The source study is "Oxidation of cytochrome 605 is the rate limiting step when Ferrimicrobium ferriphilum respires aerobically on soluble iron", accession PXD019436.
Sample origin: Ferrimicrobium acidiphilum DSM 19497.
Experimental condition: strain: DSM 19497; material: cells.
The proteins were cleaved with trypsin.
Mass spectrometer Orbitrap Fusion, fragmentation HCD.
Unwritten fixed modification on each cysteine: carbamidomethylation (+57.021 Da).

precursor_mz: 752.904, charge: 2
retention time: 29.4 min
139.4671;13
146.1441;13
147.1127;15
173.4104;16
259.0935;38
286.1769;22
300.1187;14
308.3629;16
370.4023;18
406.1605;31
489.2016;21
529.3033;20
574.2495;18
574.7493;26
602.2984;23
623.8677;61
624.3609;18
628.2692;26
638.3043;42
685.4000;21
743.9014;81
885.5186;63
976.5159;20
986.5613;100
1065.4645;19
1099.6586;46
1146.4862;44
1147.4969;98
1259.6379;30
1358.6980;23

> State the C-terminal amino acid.
Lysine, i.e. K.

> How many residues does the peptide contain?
Residue count: 13.

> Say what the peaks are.
y1 (147.1127), y5 (529.3033), y6 (685.4000), y8 (885.5186), y9 (986.5613), y10 (1099.6586), y11^2 (623.8677), b2 (259.0935), b3 (406.1605), b8 (976.5159), b11 (1259.6379), b12 (1358.6980), precursor-H2O^2 (743.9014)

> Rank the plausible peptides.
EEFLTSIRPGEVK [secure]

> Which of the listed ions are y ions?
y1, y5, y6, y8, y9, y10 and y11.

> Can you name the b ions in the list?
b2, b3, b8, b11 and b12.

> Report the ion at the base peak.
The signal at m/z 986.5613 is annotated y9: the last 9 residues (TSIRPGEVK), charge 1+.

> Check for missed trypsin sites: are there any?
There are none.